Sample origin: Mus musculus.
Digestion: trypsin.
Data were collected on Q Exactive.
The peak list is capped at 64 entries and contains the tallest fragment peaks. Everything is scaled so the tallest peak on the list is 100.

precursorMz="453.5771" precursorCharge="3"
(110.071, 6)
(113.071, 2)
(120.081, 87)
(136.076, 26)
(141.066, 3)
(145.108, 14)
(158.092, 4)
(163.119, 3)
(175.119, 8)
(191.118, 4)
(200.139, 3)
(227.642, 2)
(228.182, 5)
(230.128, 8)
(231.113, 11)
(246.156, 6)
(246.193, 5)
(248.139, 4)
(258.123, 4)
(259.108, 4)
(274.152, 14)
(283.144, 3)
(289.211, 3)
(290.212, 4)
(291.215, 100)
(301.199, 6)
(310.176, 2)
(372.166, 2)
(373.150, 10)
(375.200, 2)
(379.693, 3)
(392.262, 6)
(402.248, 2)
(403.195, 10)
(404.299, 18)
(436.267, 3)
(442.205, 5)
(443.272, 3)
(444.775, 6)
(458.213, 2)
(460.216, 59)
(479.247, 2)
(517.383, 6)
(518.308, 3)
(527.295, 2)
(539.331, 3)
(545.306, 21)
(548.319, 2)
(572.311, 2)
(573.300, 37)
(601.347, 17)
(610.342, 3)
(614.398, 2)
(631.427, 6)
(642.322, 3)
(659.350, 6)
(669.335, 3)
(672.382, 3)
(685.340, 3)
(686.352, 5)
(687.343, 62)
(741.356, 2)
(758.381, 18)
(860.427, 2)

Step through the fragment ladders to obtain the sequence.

The precursor appears at m/z 453.5771 with charge 3+; its neutral mass is 1357.709 Da.

The y ions, taken from the C-terminus, build up from water plus a proton (19.018):
y1 291.215: +272.197 = K(+144.10)
y3 601.347: +310.132 = a gap that fits F + Y (order open)
y4 672.382: +71.035 = A
Last y ion to whole peptide (MH+): 686.33 = a gap (residues unknown)

For the b series, read from the N-terminus and start from a proton (1.007):
b1 274.152: +273.145 = E with the terminal +144.10
b2 403.195: +129.043 = E
b3 460.216: +57.021 = G
b4 573.300: +113.084 = L/I
b5 687.343: +114.043 = N
b6 758.381: +71.038 = A
Step from the final b ion to the whole peptide (MH+ - H2O): 582.33 = a gap (residues unknown)

Putting the steps together: [iTRAQ4plex]-EEGLNA{310.132}K[iTRAQ4plex]. This is not a full sequence. Mass does not tell L from I, so L stands for either.

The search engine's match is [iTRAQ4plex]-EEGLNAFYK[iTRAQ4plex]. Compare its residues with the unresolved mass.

FY accounts for the 310.132 gap (calc. 310.132).
Its calculated mass is 1357.712 Da, and the precursor gives 1357.709.

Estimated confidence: 99%
Fragment annotation:
- y1, 291.215
- imm. F, 120.081
- b5, 687.343
- b3, 460.216
- b4, 573.300
- imm. Y, 136.076
- a4, 545.306
- b6, 758.381
- y3, 601.347
- whole tag, 145.108
- b1, 274.152
- b2, 403.195
- a5, 659.350
- a1, 246.156
- b3-H2O, 442.205
- y2-H2O, 436.267
- y4, 672.382
- b5-H2O, 669.335
- a2, 375.200
- y2^2, 227.642
- b6-NH3, 741.356